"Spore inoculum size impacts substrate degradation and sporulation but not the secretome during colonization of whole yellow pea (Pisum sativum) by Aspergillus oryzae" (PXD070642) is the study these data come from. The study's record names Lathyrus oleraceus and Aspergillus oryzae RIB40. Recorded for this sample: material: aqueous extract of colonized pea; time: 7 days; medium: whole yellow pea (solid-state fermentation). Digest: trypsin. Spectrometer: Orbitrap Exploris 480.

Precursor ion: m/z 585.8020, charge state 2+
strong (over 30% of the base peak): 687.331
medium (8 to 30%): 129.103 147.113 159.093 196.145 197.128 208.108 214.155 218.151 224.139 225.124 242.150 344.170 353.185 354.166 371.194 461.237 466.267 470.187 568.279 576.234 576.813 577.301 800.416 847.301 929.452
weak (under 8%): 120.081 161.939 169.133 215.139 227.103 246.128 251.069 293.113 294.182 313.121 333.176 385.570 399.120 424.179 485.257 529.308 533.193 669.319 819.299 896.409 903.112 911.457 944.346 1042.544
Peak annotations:
y1 147.11
y2 218.15
y3 333.18
y5 461.24
y7 687.33
y7++ 344.17
y8 800.42
y9 929.45
y10 1042.54
b2 242.15
b3 371.19
y1-H2O 129.10
y7-H2O 669.32
y9-H2O 911.46
b2-H2O 224.14
b2-NH3 225.12
b3-H2O 353.19
b3-NH3 354.17
b4-H2O 466.27
a2 214.16
int PE 227.10
int PEGAD 470.19
Shortlist:
1. QLELPEGADAK | firm
Molecular formula: C50H83N13O19
Explained intensity: 60%
Bond coverage: 8 of 10
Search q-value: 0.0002
From protein: DNA, SC103 (AO090103000283, Q2TYE3)
Residues: 418-428
Neutral mass: 1169.589 Da
Residues the ladder does not order: P5-E6, G7-A8